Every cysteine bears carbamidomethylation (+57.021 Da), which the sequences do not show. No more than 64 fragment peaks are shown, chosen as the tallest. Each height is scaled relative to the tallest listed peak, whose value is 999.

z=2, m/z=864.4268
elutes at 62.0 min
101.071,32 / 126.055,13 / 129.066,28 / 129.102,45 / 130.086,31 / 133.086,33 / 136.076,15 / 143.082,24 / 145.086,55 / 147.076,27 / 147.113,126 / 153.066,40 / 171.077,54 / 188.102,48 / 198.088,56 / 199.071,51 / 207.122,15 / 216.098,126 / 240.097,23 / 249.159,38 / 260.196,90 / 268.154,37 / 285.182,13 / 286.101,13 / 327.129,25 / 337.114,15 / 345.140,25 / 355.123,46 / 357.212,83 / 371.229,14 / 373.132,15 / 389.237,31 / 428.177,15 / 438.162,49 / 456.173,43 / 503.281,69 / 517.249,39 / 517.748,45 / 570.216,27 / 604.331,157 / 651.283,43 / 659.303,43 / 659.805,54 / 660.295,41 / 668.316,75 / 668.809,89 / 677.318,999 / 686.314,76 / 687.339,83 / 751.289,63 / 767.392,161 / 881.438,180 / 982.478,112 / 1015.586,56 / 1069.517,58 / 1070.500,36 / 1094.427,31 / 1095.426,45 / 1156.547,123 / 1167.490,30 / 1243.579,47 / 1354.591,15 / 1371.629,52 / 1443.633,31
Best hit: (+42.01)-VSKQSSSTNYTNELK
ID confidence: 0.98
Monoisotopic mass: 1726.8374 Da
Intensity explained: 65%
Source protein: LIM domain and actin-binding protein 1 (LIMA1, Q9UHB6)
Location: 278-292
Species: Homo sapiens
Measured neutral mass: 1726.839 Da
Order not shown by the fragments: V1-K3
Marked peaks: 101.071 [imm(Q)], 129.102 [y1-H2O], 130.086 [y1-NH3], 136.076 [imm(Y)], 147.113 [y1], 188.102 [internal QS-CO], 198.088 [internal QS-H2O], 216.098 [internal QS], 260.196 [y2], 327.129 [internal TNE-H2O], 345.140 [internal TNE], 357.212 [b3], 371.229 [y3-H2O], 389.237 [y3], 503.281 [y4], 604.331 [y5], 677.318 [y12-H2O 2+], 686.314 [y12 2+], 767.392 [y6], 881.438 [y7], 982.478 [y8], 1069.517 [y9], 1156.547 [y10], 1243.579 [y11], 1354.591 [y12-NH3], 1371.629 [y12]

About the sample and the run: organism=Homo sapiens. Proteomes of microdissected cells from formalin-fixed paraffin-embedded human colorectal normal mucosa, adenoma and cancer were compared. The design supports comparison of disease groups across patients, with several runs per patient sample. Sample conditions: material: colorectal tissue, microdissected cells (FFPE); clinical group: adenoma. Fragmentation used: HCD.